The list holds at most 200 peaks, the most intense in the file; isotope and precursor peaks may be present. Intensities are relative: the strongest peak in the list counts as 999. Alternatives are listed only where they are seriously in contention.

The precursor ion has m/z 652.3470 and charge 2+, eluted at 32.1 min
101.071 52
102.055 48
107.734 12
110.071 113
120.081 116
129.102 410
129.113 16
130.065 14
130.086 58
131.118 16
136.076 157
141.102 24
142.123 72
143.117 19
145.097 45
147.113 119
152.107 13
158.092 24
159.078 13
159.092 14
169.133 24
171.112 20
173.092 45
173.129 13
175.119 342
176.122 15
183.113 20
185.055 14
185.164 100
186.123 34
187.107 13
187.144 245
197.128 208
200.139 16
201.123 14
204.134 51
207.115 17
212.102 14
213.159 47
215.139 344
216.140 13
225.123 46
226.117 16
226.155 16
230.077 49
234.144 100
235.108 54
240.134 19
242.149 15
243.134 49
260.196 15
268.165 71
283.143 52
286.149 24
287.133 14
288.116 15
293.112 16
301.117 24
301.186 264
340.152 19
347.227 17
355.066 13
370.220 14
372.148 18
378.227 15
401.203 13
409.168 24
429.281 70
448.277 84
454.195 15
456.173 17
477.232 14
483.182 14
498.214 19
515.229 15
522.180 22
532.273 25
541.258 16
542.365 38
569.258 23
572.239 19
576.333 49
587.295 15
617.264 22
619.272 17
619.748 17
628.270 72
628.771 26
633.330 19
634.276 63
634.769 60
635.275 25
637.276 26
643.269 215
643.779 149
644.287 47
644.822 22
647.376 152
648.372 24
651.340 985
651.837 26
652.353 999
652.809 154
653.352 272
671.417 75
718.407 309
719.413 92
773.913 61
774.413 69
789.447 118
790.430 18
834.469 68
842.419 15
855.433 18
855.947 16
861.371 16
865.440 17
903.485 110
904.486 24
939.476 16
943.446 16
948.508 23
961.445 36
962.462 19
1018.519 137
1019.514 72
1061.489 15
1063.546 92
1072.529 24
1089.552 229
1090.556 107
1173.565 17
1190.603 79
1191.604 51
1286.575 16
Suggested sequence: ITADNAAAQTLSK
Certainty: 99%
Elemental formula: C54H94N16O21
Calculated monoisotopic mass: 1302.6779 Da
Explained intensity: 35%
Bond coverage: 12 of 12
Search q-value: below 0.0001
Peak labels: y1 147.113; y2 234.144; y3 347.227; y4 448.277; y5 576.333; y6 647.376; y7 718.407; y8 789.447; y9 903.485; y10 1018.519; y11 1089.552; y12 1190.603; b2 215.139; b4 401.203; y1-H2O 129.102; y1-NH3 130.086; y11-NH3 1072.529; y12-NH3 1173.565; y12-NH3^2 587.295; b2-H2O 197.128; b3-H2O 268.165; b5-NH3 498.214; b6-NH3 569.258; a2 187.144; internal TAD 288.116; internal ADNA 372.148; imm Q 101.071; b2 13C 216.140; y7 13C 719.413; y9 13C 904.486; y10 13C 1019.514; y11 13C 1090.556; y12 13C 1191.604
Looks chimeric with: ELDNYEIKPGK/2 at m/z 653.34, with y2 204.134; b2 243.134; y3 301.186; y4 429.281; y5 542.365; y7 834.469; y8 948.508; y9 1063.546

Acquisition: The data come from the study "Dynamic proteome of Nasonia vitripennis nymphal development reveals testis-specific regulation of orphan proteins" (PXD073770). The sample analysed here came from Nasonia vitripennis. Digestion enzyme: trypsin. Data were collected on Q Exactive HF.